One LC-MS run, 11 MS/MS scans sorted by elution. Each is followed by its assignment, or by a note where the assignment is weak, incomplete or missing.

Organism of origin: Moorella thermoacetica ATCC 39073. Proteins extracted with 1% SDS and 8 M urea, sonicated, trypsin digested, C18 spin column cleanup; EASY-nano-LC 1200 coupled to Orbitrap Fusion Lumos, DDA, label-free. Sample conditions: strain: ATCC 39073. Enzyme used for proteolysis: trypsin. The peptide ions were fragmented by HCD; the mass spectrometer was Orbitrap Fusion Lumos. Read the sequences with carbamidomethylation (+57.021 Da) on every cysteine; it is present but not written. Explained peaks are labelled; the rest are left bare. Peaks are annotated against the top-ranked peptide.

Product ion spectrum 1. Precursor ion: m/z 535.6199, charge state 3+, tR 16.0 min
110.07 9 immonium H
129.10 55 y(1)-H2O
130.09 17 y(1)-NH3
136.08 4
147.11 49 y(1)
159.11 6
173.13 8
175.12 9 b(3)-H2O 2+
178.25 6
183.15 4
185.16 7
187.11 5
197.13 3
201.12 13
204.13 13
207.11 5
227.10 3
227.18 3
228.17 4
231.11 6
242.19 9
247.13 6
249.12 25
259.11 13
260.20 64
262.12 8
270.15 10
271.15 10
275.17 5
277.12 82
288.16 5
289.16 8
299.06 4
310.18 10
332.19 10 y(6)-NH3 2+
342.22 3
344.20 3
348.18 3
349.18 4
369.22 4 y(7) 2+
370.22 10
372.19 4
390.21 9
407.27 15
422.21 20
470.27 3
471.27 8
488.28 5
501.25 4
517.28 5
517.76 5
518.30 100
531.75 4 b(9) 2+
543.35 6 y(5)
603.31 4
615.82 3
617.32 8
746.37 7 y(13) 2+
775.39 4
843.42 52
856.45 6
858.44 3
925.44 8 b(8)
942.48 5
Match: LRPENEEGHPVLSK (confidence 35%); alternatively another sequence or form (confidence 65%)
Precursor neutral mass: 1603.838 Da

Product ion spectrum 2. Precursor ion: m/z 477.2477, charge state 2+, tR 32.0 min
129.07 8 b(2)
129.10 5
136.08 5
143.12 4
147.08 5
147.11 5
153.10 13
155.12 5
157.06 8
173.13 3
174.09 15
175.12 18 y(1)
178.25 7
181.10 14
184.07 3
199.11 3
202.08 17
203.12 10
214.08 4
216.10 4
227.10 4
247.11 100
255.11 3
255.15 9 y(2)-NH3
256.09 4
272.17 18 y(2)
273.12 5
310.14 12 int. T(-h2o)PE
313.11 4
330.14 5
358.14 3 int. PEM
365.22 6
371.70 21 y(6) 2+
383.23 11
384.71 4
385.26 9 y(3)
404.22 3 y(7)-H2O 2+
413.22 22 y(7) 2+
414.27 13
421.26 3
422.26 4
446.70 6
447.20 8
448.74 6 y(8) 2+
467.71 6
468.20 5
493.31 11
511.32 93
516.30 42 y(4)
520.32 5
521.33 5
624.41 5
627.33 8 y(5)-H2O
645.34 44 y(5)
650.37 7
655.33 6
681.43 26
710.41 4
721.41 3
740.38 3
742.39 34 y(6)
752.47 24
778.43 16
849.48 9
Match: GAT(-h2o)PEMIPR (confidence 90%)
Precursor error: +0.8 ppm
Precursor neutral mass: 952.481 Da
Residues whose order the peaks leave open: none

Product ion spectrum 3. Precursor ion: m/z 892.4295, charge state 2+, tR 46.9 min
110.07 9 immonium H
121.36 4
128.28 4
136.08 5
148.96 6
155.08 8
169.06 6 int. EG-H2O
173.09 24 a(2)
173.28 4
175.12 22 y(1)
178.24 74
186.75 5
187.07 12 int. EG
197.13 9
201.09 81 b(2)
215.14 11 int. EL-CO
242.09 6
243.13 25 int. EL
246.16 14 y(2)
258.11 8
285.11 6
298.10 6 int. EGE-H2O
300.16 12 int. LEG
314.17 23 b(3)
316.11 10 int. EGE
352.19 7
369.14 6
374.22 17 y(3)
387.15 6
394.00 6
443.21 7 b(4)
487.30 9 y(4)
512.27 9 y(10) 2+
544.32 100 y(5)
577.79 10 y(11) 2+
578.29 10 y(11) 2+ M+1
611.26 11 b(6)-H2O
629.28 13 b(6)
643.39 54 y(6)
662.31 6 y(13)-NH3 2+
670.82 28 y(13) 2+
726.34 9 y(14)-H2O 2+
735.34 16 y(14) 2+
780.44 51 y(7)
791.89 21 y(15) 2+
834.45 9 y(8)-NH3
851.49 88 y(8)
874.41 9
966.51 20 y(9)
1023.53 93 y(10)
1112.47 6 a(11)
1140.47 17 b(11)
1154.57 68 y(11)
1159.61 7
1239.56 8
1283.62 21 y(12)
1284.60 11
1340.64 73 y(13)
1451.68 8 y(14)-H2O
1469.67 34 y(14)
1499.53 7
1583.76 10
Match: AELEGEMGDAHVGLQAR via the M+1 peak (confidence 99%)
Precursor neutral mass: 1782.844 Da (M+1 peak)
Residues whose order the peaks leave open: A1-E2

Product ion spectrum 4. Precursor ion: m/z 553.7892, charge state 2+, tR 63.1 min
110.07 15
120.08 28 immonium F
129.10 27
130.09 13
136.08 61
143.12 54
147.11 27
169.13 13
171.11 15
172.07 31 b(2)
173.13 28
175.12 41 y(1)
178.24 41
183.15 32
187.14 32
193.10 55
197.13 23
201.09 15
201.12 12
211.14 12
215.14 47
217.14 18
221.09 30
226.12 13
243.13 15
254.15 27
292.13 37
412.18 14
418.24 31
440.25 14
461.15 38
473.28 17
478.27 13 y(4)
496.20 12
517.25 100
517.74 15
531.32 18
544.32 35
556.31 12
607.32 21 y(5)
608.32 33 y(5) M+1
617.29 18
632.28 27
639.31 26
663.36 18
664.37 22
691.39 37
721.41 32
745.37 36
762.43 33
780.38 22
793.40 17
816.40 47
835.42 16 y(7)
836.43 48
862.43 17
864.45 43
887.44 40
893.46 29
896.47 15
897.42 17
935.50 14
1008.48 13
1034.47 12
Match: GNVDIEVFGR via the M+1 peak (confidence 70%); alternatively another sequence or form (confidence 30%)
Precursor neutral mass: 1105.564 Da (M+1 peak)

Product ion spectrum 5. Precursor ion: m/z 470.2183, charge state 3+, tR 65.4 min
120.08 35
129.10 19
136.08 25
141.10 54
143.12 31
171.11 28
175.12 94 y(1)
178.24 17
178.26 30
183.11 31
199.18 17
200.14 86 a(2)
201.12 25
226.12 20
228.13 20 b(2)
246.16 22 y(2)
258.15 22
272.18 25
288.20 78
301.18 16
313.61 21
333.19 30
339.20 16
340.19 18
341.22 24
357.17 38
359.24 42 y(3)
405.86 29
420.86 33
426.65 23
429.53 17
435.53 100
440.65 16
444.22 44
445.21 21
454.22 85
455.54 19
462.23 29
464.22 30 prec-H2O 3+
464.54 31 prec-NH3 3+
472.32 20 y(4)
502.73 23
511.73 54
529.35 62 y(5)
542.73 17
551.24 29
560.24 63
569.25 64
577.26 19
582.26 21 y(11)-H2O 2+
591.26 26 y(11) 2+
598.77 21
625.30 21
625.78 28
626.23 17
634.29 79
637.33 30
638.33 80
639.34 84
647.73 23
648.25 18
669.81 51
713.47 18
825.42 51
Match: NLDDGTPEGLLAR, carrying a calcium ion in place of two protons (+37.947 Da) at an undetermined site (confidence 90%)
Precursor neutral mass: 1407.633 Da

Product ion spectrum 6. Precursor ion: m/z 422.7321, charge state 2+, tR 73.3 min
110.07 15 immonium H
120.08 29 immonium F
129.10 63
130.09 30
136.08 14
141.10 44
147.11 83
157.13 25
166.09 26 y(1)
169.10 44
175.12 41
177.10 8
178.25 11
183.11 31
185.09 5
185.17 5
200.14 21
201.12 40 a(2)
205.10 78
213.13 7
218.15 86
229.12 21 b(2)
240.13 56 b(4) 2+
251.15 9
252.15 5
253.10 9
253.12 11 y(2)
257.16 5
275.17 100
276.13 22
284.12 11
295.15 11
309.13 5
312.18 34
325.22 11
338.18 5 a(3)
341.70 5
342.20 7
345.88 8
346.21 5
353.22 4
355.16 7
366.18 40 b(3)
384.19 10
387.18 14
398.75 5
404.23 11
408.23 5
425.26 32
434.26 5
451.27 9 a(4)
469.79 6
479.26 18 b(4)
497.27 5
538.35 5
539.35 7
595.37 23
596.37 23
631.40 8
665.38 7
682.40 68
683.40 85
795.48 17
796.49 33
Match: IDHLLSF (confidence 40%); alternatively another sequence or form (confidence 60%)
Precursor neutral mass: 843.450 Da

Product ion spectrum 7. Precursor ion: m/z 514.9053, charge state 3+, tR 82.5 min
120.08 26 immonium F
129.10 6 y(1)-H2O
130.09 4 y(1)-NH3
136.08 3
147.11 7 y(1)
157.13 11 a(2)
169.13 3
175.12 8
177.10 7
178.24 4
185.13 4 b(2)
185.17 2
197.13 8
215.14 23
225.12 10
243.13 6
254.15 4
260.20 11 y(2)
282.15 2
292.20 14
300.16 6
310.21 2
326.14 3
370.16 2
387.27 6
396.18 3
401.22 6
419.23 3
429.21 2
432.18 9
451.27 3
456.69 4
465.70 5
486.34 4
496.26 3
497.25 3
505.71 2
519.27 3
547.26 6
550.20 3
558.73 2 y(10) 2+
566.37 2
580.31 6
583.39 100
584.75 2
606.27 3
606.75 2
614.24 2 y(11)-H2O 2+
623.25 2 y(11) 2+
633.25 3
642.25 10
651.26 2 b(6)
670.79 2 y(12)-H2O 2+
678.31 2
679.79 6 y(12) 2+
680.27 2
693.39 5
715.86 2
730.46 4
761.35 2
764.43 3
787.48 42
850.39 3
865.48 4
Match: ALLEADPDFASDLK and a calcium ion in place of two protons (+37.947 Da), position not fixed by the fragments (confidence 40%); alternatively another sequence or form (confidence 60%)
Precursor neutral mass: 1541.694 Da

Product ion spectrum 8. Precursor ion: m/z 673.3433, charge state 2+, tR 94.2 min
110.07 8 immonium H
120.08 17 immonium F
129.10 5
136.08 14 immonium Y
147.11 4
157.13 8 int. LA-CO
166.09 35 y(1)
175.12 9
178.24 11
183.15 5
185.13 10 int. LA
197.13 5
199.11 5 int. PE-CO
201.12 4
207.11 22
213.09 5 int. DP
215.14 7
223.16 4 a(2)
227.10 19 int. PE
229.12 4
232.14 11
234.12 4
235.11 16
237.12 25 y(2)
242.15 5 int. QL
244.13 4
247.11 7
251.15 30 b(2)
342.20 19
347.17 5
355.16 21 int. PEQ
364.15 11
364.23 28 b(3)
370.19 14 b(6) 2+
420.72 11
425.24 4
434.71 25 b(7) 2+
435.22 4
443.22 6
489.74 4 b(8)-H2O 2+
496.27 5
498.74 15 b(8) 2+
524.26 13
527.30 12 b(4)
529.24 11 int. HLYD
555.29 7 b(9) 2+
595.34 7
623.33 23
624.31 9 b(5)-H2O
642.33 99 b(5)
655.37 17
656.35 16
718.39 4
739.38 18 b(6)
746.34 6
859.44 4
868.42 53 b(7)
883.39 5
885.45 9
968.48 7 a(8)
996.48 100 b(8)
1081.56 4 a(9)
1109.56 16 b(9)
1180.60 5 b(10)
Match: LHLYDPEQLAF (confidence 99%)
Precursor error: +0.5 ppm
Precursor neutral mass: 1344.672 Da
Residues whose order the peaks leave open: L1-H2

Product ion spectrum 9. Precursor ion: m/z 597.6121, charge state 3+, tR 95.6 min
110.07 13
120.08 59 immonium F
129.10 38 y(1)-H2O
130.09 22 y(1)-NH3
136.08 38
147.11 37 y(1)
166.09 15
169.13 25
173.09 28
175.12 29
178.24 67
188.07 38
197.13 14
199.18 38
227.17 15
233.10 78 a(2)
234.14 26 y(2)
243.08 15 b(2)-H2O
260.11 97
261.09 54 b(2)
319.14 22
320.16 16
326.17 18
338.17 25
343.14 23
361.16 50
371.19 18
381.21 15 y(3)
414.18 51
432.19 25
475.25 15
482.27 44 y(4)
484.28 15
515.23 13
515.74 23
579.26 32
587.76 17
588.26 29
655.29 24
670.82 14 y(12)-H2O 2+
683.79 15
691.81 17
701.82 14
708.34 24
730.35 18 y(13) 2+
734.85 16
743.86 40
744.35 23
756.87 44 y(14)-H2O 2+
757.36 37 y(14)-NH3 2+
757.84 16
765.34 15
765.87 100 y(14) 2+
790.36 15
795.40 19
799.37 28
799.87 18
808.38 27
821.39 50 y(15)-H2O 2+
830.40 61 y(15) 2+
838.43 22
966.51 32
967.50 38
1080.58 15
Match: MEATTLAPILDDTFSK and a calcium ion in place of two protons (+37.947 Da), position not fixed by the fragments (confidence 40%); alternatively another sequence or form (confidence 60%)
Precursor neutral mass: 1789.814 Da

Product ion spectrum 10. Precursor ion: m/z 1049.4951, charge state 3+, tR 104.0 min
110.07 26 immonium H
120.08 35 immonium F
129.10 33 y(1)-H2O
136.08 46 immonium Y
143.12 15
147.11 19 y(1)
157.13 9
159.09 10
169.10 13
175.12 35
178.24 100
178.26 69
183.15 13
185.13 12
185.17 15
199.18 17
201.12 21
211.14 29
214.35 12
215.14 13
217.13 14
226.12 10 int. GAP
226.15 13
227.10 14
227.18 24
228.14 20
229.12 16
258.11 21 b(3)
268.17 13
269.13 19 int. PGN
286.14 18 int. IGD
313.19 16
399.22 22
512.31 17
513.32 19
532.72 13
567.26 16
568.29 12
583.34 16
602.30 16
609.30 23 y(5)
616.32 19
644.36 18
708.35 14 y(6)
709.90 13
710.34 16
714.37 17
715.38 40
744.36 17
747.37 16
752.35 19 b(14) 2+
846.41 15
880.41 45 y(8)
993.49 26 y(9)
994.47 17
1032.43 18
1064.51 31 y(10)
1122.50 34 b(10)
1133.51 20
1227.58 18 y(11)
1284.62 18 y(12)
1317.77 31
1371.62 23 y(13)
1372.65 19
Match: EGAPLIHEDCPGNILSASGYAIGDVDEAFK via the M+1 peak (confidence 65%); alternatively EGAPLIHEDCPGN(deam)ILSASGYAIGDVDEAFK (confidence 20%)
A deamidated peptide is hard to tell from a heavier isotope of the unmodified one.
Source protein: Xanthine dehydrogenase, molybdenum binding subunit apoprotein (Moth_1960, Q2RH31)
Precursor neutral mass: 3145.463 Da (M+1 peak)

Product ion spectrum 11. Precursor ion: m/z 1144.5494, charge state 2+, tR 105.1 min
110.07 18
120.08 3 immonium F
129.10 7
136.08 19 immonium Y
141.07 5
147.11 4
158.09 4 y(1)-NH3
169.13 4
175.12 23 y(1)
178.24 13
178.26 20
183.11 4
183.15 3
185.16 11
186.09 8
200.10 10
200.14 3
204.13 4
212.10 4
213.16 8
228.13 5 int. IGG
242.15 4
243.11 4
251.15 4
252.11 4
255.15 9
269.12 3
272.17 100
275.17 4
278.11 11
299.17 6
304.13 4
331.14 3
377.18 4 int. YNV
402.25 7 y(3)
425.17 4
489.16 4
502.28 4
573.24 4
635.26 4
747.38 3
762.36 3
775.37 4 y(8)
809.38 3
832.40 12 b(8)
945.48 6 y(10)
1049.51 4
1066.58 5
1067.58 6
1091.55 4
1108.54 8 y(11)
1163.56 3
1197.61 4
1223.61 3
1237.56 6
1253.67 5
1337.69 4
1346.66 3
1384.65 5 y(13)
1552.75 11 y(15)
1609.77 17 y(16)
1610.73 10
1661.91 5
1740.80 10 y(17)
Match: GLYNVMGPAFEYIGGGSGDNLR via the M+1 peak (confidence 98%)
Source protein: FIST N domain protein (Moth_0690, Q2RKM9)
Precursor neutral mass: 2287.084 Da (M+1 peak)
Residues whose order the peaks leave open: G1-V5, F10-E11, I13-G14, G15-D19, N20-L21